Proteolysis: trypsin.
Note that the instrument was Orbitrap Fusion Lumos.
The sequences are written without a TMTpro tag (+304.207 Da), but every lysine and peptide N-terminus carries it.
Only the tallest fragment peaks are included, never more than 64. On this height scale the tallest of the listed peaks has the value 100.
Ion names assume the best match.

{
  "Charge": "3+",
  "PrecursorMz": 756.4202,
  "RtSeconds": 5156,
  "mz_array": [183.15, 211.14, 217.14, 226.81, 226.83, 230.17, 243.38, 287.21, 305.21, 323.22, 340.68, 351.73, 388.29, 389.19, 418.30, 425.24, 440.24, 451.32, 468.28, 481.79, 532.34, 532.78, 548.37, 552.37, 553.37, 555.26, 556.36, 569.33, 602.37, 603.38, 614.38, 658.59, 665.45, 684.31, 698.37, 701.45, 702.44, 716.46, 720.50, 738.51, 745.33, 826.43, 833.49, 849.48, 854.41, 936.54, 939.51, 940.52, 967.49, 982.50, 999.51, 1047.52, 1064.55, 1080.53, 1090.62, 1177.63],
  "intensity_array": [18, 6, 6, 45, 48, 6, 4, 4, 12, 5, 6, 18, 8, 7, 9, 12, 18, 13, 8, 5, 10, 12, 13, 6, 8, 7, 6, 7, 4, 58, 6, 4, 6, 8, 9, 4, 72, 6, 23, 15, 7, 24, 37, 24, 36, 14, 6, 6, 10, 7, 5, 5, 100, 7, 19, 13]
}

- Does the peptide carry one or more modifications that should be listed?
  Yes; oxidation on M5.

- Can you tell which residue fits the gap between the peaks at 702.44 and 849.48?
  Here the gap is 147.04, a match for methionine (M) with oxidation with its residue mass of 147.04.

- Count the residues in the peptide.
  The peptide is 17 residues long.

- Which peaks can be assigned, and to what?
  440.24,y_3
555.26,y_4
854.41,y_7
967.49,y_8
1064.55,y_9
532.78,y_9^2+
1177.63,y_10
418.30,b_1
532.34,b_2
603.38,b_3
702.44,b_4
849.48,b_5
1090.62,b_7
1047.52,y_9-NH3
183.15,internal IP-CO
211.14,internal IP
389.19,internal M[Oxidation]IQ
305.21,cleaved tag

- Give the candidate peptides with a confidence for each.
  LNAVM[Oxidation]IQIPIGLEDQHR (confidence 99%)